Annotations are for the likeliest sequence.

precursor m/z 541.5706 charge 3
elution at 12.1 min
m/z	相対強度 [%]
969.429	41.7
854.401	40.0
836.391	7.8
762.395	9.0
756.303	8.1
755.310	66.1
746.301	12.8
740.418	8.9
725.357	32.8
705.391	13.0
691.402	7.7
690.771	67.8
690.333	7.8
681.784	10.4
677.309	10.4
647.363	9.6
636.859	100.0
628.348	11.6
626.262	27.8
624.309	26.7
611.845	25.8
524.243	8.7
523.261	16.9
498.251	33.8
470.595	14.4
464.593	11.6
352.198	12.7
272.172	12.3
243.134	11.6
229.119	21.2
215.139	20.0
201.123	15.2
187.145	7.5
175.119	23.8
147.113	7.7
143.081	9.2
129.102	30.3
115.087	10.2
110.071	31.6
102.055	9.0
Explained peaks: 755.310 (y12++) | 626.262 (y10++) | 175.119 (y1+) | 215.139 (a2+) | 746.301 (y12-H2O++) | 243.134 (b2+) | 681.784 (y11-H2O++) | 102.055 (immonium E)
Possible sequences: {"IEEGEEMREESER": 0.90}
PTMs: none; Chemical formula: C63H103N19O29S; Calculated monoisotopic mass: 1621.6890 Da; Bond coverage: 4 of 12; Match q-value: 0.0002; Protein: ATP synthase subunit b (atpF, B2UNX8); Location: 57-69; Observed mass: 1621.690 Da
Likely interfering peptide: LDETTNAYR/2 at m/z 541.76, with 229.119 (b2+) | 523.261 (y4+) | 624.309 (y5+) | 725.357 (y6+) | 854.401 (y7+) | 969.429 (y8+)

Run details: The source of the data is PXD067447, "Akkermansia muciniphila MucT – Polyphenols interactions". Species: Akkermansia muciniphila ATCC BAA-835. The sample: strain: MucT (ATCC BAA-835); material: cells; medium: basal medium; treatment: vehicle control; time: 21 h. Proteolysis was carried out with trypsin. Instrument: Orbitrap Exploris 480 (fragmentation by HCD).